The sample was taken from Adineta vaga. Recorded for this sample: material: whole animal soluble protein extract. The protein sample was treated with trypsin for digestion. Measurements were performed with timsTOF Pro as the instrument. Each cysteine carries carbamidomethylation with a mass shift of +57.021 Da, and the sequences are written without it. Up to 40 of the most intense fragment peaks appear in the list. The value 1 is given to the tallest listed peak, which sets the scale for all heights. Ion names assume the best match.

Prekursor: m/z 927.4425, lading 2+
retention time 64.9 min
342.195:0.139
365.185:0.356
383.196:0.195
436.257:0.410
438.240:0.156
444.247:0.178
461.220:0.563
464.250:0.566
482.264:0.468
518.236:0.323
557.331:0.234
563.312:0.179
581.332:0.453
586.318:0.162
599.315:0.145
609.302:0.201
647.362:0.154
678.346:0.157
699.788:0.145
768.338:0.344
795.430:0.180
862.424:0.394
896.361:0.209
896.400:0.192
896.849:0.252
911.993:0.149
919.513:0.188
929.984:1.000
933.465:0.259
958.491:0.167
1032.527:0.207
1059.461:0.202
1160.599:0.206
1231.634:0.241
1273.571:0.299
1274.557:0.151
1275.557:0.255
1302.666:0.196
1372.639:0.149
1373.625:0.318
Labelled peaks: 461.22 y4, 518.24 y5 +G, 768.34 y7 +SY, 896.40 y8 +Q, 1059.46 y9 +Y, 1273.57 y11 +DV, 1372.64 y12 +V, 383.20 b4, 482.26 b5 +V, 581.33 b6 +V, 795.43 b8 +DV, 958.49 b9 +Y, 365.19 b4-H2O, 464.25 b5-H2O, 678.35 b7-H2O
Match: [Glu->pyro-Glu]-EGLTVVDVYQSYGGPCK, 0.75
Observed mass: 1852.870 Da